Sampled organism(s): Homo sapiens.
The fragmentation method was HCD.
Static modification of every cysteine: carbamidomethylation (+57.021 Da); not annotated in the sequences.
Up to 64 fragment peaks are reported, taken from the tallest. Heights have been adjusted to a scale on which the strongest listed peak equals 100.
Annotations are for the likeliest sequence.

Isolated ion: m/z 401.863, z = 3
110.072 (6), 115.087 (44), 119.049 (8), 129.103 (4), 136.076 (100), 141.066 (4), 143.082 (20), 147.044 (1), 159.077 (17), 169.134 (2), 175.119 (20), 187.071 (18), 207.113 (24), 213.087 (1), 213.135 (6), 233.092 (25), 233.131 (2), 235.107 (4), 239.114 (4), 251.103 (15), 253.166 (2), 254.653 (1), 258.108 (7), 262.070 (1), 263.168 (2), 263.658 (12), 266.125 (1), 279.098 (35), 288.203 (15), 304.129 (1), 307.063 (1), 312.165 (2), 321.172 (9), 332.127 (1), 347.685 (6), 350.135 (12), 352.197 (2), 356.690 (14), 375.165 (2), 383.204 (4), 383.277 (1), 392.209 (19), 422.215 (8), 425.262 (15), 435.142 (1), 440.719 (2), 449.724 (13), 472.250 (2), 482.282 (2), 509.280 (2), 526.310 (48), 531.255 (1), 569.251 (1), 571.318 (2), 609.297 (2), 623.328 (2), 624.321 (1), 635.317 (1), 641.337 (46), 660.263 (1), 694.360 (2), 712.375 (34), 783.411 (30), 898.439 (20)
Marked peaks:
immonium H 110.072
a2 115.087
immonium Y 136.076
b2 143.082
int. DA-CO 159.077
y1 175.119
int. DA 187.071
int. AY-CO 207.113
y3^2+ 213.135
int. AY 235.107
int. TH 239.114
int. YD-CO 251.103
y4-H2O^2+ 254.653
int. DAA 258.108
y4^2+ 263.658
int. YD 279.098
y2 288.203
y5-H2O^2+ 312.165
y5^2+ 321.172
y6-H2O^2+ 347.685
int. AYD 350.135
int. THL 352.197
y6^2+ 356.690
y7-H2O^2+ 383.204
y7^2+ 392.209
y3 425.262
y8-H2O^2+ 440.719
y8^2+ 449.724
y4-NH3 509.280
y4 526.310
y9^2+ 531.255
y5-H2O 623.328
y5 641.337
b7-H2O 660.263
y6-H2O 694.360
y6 712.375
y7 783.411
y8 898.439
Putative peptide: AAYDAADTHLR [confident, 99%]
Explained intensity: 89%
Bond coverage: 9 of 10
Protein match: Guanidinoacetate N-methyltransferase (GAMT, Q14353)
Residues: 25-35
Species: Homo sapiens
Order not fixed by the main ion series: none